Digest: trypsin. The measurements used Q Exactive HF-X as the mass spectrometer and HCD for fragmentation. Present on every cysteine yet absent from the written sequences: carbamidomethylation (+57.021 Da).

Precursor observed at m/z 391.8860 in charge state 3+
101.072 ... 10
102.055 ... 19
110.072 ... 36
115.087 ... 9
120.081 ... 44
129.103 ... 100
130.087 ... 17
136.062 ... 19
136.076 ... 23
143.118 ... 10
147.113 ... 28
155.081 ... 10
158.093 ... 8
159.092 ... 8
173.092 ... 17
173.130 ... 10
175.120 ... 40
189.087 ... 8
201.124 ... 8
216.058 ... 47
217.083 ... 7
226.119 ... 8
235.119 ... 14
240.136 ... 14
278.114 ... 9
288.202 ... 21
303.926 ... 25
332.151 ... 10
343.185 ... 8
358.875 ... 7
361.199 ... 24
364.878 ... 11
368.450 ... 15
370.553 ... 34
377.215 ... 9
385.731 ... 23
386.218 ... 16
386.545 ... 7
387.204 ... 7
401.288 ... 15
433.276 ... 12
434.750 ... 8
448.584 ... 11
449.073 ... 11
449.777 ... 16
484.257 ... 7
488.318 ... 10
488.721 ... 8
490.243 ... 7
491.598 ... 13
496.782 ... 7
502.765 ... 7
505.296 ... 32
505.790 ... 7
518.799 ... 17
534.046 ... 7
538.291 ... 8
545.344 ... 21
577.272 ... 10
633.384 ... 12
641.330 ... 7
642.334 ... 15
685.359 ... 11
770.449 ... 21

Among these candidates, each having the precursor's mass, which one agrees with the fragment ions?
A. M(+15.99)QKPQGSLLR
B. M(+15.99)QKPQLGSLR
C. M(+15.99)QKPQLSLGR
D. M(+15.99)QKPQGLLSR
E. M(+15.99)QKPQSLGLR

Result: A, M(+15.99)QKPQGSLLR. b and y ions matched in the spectrum: 8 for A, 6 for B, 5 for C, 6 for D and 6 for E.

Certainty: 99%
Fragment ions:
imm. Q	101.072
y1-NH3	158.093
y1	175.120
y2	288.202
parent-CH4SO^3+	370.553
y7-NH3^2+	377.215
y7^2+	385.731
y3	401.288
y8^2+	449.777
y4	488.318
y9-NH3^2+	505.296
y5	545.344
y7	770.449